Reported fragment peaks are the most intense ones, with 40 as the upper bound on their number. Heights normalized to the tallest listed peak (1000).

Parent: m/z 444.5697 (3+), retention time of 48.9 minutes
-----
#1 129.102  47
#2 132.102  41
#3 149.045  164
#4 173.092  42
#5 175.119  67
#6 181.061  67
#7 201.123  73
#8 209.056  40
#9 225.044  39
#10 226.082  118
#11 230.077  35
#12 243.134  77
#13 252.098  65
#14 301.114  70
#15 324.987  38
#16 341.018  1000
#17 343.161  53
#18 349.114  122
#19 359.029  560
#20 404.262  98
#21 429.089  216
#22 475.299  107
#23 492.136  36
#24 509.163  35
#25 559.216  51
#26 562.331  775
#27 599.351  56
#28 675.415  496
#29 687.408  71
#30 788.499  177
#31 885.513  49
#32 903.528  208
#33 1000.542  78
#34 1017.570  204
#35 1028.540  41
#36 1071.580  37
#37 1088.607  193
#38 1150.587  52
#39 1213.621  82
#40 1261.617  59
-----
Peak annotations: {"y1 +R": 175.119, "y3 +TK": 404.262, "y4 +A": 475.299, "y5 +S": 562.331, "y6 +L": 675.415, "y7 +L": 788.499, "y8 +D": 903.528, "y9 +N": 1017.570, "y10 +A": 1088.607, "y8-18": 885.513, "y9-17": 1000.542, "y10-17": 1071.580, "b2-18": 226.082, "AT internal": 173.092, "LS internal": 201.123, "ND internal": 230.077, "AND internal": 301.114, "NDL internal": 343.161}
Top candidate: ENANDLLSATKR
Estimated confidence: 99%
Modifications: none
Molecular formula: C54H94N18O21
Precursor mass error: +2.4 ppm
Explained intensity: 49%
Bonds covered: 9 of 11
From protein: Nucleoprotein TPR (TPR, P12270)
Protein's organism: Homo sapiens
Order not fixed by the main ion series: E1-N2, T10-K11

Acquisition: Taxon: Homo sapiens. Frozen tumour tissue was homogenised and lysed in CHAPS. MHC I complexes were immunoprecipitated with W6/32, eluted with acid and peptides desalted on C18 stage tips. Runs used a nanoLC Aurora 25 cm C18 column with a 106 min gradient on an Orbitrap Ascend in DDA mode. Sample conditions: material: primary tumor tissue (colon); clinical group: colorectal adenocarcinoma; extract: HLA class I peptides (W6/32 immunoprecipitation). The peptides were analyzed without enzymatic digestion. Measurements were performed with Orbitrap Ascend as the instrument.